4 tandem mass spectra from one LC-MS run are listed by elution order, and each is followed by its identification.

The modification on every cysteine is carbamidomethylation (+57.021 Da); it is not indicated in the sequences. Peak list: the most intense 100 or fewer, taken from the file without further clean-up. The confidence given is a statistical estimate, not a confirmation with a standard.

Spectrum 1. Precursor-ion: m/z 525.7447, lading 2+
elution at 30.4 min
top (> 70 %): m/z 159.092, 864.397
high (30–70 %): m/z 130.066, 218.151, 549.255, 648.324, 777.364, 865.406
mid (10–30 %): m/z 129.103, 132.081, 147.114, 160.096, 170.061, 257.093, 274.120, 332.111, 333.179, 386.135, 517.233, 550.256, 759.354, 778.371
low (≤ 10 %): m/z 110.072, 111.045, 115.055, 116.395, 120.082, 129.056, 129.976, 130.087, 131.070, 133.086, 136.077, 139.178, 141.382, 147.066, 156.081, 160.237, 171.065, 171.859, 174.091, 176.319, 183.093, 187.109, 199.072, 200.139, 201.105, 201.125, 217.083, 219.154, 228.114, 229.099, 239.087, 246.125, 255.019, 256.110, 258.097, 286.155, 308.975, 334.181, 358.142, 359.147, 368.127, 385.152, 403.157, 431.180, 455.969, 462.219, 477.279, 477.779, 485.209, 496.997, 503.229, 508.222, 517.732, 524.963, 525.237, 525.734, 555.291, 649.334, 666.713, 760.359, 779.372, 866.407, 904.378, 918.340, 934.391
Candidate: WSEVSEDAK (confidence 0.99)
Precursor mass error: +7.9 ppm
Protein match: MAP kinase-activated protein kinase 3 (MAPKAPK3, Q16644)
Observed mass: 1049.475 Da
Ions assigned:
| m/z | ion |
|---|---|
| 147.11 | y1 |
| 218.15 | y2 |
| 333.18 | y3 |
| 462.22 | y4 |
| 549.26 | y5 |
| 648.32 | y6 |
| 777.36 | y7 |
| 864.40 | y8 |
| 274.12 | b2 |
| 904.38 | b8 |
| 129.10 | y1-H2O |
| 130.09 | y1-NH3 |
| 200.14 | y2-H2O |
| 201.13 | y2-NH3 |
| 759.35 | y7-H2O |
| 256.11 | b2-H2O |
| 385.15 | b3-H2O |
| 246.13 | a2 |
| 517.23 | p-NH3²⁺ |
| 187.11 | internal-VS |
| 199.07 | internal-SE-H2O |
| 217.08 | internal-SE |
| 332.11 | internal-SED |
| 431.18 | internal-VSED |
| 159.09 | imm. W |
| 160.10 | imm. W+i |
| 219.15 | y2+i |
| 334.18 | y3+i |
| 517.73 | p-NH3²⁺+i |
| 550.26 | y5+i |
| 760.36 | y7-H2O+i |
| 778.37 | y7+i |
| 779.37 | y7+2i |
| 865.41 | y8+i |
| 866.41 | y8+2i |

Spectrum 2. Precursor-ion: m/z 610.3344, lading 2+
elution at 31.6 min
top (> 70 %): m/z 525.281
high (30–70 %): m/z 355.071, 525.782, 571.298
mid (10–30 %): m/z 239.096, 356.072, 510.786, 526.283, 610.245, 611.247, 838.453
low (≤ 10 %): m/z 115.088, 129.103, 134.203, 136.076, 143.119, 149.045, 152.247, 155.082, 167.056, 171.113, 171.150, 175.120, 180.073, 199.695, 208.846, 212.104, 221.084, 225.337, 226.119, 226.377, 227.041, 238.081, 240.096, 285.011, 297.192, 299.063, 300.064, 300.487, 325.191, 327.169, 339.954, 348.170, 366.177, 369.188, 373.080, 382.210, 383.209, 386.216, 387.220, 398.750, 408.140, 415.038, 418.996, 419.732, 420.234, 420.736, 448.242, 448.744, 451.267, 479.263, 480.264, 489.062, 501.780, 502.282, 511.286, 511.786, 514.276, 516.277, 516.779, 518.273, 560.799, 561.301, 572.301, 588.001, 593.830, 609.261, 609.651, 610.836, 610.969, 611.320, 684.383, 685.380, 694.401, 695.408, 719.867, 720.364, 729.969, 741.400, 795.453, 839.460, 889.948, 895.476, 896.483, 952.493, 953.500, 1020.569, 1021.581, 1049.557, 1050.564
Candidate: VAPGGPGLGGAPGGR (confidence 0.99)
Precursor mass error: +6.0 ppm
Protein match: MAP kinase-activated protein kinase 3 (MAPKAPK3, Q16644)
Observed mass: 1218.654 Da
Ions assigned:
| m/z | ion |
|---|---|
| 175.12 | y1 |
| 386.22 | y4 |
| 514.28 | y6 |
| 571.30 | y7 |
| 684.38 | y8 |
| 741.40 | y9 |
| 838.45 | y10 |
| 419.73 | y10²⁺ |
| 895.48 | y11 |
| 448.24 | y11²⁺ |
| 952.49 | y12 |
| 1049.56 | y13 |
| 525.28 | y13²⁺ |
| 560.80 | y14²⁺ |
| 171.11 | b2 |
| 325.19 | b4 |
| 382.21 | b5 |
| 479.26 | b6 |
| 369.19 | y4-NH3 |
| 518.27 | b7-H2O |
| 143.12 | a2 |
| 297.19 | a4 |
| 451.27 | a6 |
| 155.08 | internal-PG |
| 212.10 | internal-PGG |
| 226.12 | internal-APG |
| 366.18 | internal-PGGPG |
| 387.22 | y4+i |
| 420.23 | y10²⁺+i |
| 420.74 | y10²⁺+2i |
| 448.74 | y11²⁺+i |
| 480.26 | b6+i |
| 525.78 | y13²⁺+i |
| 526.28 | y13²⁺+2i |
| 561.30 | y14²⁺+i |
| 572.30 | y7+i |
| 685.38 | y8+i |
| 839.46 | y10+i |
| 896.48 | y11+i |
| 953.50 | y12+i |
| 1050.56 | y13+i |

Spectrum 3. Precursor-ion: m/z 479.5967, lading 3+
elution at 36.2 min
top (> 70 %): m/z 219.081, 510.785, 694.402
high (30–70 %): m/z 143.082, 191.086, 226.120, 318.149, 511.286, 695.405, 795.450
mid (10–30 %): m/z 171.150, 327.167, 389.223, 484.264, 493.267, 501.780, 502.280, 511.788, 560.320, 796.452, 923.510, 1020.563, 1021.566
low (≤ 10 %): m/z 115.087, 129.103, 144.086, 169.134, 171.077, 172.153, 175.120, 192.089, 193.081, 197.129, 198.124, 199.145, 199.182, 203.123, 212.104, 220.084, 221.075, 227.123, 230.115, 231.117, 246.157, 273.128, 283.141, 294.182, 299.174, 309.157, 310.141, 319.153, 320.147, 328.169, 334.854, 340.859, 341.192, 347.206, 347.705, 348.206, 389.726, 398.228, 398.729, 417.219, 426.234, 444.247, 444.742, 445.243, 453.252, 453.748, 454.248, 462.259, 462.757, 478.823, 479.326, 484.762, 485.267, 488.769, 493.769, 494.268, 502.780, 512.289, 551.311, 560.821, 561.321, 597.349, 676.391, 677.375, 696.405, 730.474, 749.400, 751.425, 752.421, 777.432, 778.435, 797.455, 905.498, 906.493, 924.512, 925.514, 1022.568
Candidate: SMVVPQTPLHTAR (confidence 0.99)
Precursor mass error: +5.4 ppm
Protein match: MAP kinase-activated protein kinase 3 (MAPKAPK3, Q16644)
Observed mass: 1435.768 Da
Ions assigned:
| m/z | ion |
|---|---|
| 175.12 | y1 |
| 246.16 | y2 |
| 347.21 | y3 |
| 484.26 | y4 |
| 597.35 | y5 |
| 694.40 | y6 |
| 795.45 | y7 |
| 398.23 | y7²⁺ |
| 923.51 | y8 |
| 462.26 | y8²⁺ |
| 1020.56 | y9 |
| 510.79 | y9²⁺ |
| 560.32 | y10²⁺ |
| 219.08 | b2 |
| 318.15 | b3 |
| 417.22 | b4 |
| 676.39 | y6-H2O |
| 677.38 | y6-NH3 |
| 777.43 | y7-H2O |
| 389.22 | y7-H2O²⁺ |
| 905.50 | y8-H2O |
| 453.25 | y8-H2O²⁺ |
| 453.75 | y8-NH3²⁺ |
| 501.78 | y9-H2O²⁺ |
| 551.31 | y10-H2O²⁺ |
| 191.09 | a2 |
| 169.13 | internal-VP-CO |
| 171.15 | internal-VV-CO |
| 197.13 | internal-VP |
| 198.12 | internal-PQ-CO |
| 199.15 | internal-VV |
| 203.12 | internal-MV-CO |
| 212.10 | internal-QT-H2O |
| 226.12 | internal-PQ |
| 230.12 | internal-QT |
| 231.12 | internal-MV |
| 309.16 | internal-PQT-H2O |
| 327.17 | internal-PQT |
| 348.21 | internal-PLH |
| 426.23 | internal-VPQT |
| 172.15 | internal-VV-CO+i |
| 192.09 | a2+i |
| 220.08 | b2+i |
| 227.12 | internal-PQ+i |
| 319.15 | b3+i |
| 328.17 | internal-PQT+i |
| 389.73 | y7-H2O²⁺+i |
| 398.73 | y7²⁺+i |
| 454.25 | y8-NH3²⁺+i |
| 462.76 | y8²⁺+i |
| 485.27 | y4+i |
| 502.28 | y9-H2O²⁺+i |
| 502.78 | y9-H2O²⁺+2i |
| 511.29 | y9²⁺+i |
| 511.79 | y9²⁺+2i |
| 512.29 | y9²⁺+3i |
| 560.82 | y10²⁺+i |
| 561.32 | y10²⁺+2i |
| 695.41 | y6+i |
| 696.41 | y6+2i |
| 778.44 | y7-H2O+i |
| 796.45 | y7+i |
| 797.46 | y7+2i |
| 924.51 | y8+i |
| 925.51 | y8+2i |
| 1021.57 | y9+i |
| 1022.57 | y9+2i |

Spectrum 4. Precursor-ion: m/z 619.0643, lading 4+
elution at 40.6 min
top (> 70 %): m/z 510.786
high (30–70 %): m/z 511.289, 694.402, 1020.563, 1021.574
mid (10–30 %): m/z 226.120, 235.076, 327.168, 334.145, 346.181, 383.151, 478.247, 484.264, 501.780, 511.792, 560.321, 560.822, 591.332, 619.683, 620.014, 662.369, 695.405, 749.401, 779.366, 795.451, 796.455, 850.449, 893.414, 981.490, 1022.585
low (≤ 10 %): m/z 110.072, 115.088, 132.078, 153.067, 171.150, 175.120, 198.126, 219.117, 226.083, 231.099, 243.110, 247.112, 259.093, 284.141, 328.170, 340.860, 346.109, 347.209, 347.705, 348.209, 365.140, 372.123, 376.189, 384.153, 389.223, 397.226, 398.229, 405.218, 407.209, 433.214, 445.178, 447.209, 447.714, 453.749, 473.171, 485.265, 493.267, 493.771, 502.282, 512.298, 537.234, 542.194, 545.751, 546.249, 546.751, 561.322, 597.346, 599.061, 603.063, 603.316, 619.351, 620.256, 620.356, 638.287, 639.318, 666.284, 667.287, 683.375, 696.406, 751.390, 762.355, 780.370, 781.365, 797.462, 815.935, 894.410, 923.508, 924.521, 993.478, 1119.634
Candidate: MNHPWINQSM[+15.9949]VVPQTPLHTAR (confidence 0.99)
Precursor mass error: +5.1 ppm
Protein match: MAP kinase-activated protein kinase 3 (MAPKAPK3, Q16644)
Observed mass: 2472.228 Da
Ions assigned:
| m/z | ion |
|---|---|
| 175.12 | y1 |
| 347.21 | y3 |
| 484.26 | y4 |
| 597.35 | y5 |
| 694.40 | y6 |
| 347.71 | y6²⁺ |
| 795.45 | y7 |
| 398.23 | y7²⁺ |
| 923.51 | y8 |
| 1020.56 | y9 |
| 510.79 | y9²⁺ |
| 340.86 | y9³⁺ |
| 1119.63 | y10 |
| 560.32 | y10²⁺ |
| 683.38 | y12²⁺ |
| 603.32 | y16³⁺ |
| 383.15 | b3 |
| 666.28 | b5 |
| 779.37 | b6 |
| 893.41 | b7 |
| 447.21 | b7²⁺ |
| 389.22 | y7-H2O²⁺ |
| 453.75 | y8-NH3²⁺ |
| 501.78 | y9-H2O²⁺ |
| 365.14 | b3-H2O |
| 545.75 | b9-H2O²⁺ |
| 638.29 | a5 |
| 603.06 | p-CH4SO⁴⁺ |
| 198.13 | internal-PQ-CO |
| 219.12 | internal-M[+15.9949]V-CO |
| 226.12 | internal-PQ |
| 235.08 | internal-SM[+15.9949] |
| 243.11 | internal-NQ |
| 247.11 | internal-M[+15.9949]V |
| 284.14 | internal-PW |
| 327.17 | internal-PQT |
| 334.15 | internal-SM[+15.9949]V |
| 346.18 | internal-M[+15.9949]VV |
| 397.23 | internal-PWI |
| 433.21 | internal-SM[+15.9949]VV |
| 110.07 | imm. H |
| 328.17 | internal-PQT+i |
| 348.21 | y6²⁺+i |
| 384.15 | b3+i |
| 485.27 | y4+i |
| 502.28 | y9-H2O²⁺+i |
| 511.29 | y9²⁺+i |
| 511.79 | y9²⁺+2i |
| 512.30 | y9²⁺+3i |
| 546.25 | b9-H2O²⁺+i |
| 546.75 | b9-H2O²⁺+2i |
| 560.82 | y10²⁺+i |
| 561.32 | y10²⁺+2i |
| 667.29 | b5+i |
| 695.41 | y6+i |
| 696.41 | y6+2i |
| 780.37 | b6+i |
| 796.46 | y7+i |
| 797.46 | y7+2i |
| 894.41 | b7+i |
| 1021.57 | y9+i |
| 1022.59 | y9+2i |

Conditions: This sample is of Homo sapiens origin. The fragmentation method was HCD.